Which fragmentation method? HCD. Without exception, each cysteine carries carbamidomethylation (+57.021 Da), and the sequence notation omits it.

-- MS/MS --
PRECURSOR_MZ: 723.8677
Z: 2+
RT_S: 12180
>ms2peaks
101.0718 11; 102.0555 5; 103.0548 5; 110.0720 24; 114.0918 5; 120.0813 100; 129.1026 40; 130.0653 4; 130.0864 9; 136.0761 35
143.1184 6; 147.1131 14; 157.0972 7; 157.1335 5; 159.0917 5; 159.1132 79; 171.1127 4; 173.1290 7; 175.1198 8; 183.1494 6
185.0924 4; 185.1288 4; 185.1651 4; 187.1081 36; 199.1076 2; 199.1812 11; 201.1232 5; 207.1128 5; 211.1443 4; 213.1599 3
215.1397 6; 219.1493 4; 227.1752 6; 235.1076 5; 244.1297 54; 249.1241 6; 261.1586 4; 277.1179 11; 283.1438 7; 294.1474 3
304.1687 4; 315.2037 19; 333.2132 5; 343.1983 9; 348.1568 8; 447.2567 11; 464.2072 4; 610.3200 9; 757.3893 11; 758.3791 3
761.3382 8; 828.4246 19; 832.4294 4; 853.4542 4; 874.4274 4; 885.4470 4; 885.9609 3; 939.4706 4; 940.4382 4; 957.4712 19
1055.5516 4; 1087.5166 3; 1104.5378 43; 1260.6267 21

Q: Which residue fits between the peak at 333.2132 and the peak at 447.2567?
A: The spacing comes out at 114.0435. That corresponds to asparagine (N), residue mass 114.0429.

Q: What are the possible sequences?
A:
  SVGVFEAFYNSVK | 99%

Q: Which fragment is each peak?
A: 147.1131 = y1 +K, 333.2132 = y3 +SV, 447.2567 = y4 +N, 610.3200 = y5 +Y, 757.3893 = y6 +F, 828.4246 = y7 +A, 957.4712 = y8 +E, 1104.5378 = y9 +F, 1260.6267 = y11 +GV, 187.1081 = b2 +SV, 244.1297 = b3 +G, 343.1983 = b4 +V, 129.1026 = y1-H2O, 130.0864 = y1-NH3, 315.2037 = y3-H2O, 940.4382 = y8-NH3, 1087.5166 = y9-NH3, 159.1132 = a2, 157.0972 = int. VG, 249.1241 = int. FE-CO, 277.1179 = int. FE, 304.1687 = int. GVF, 348.1568 = int. FEA, 102.0555 = imm(E), 120.0813 = imm(F), 136.0761 = imm(Y)

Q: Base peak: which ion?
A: That's imm(F) at m/z 120.0813, in other words the immonium ion of phenylalanine.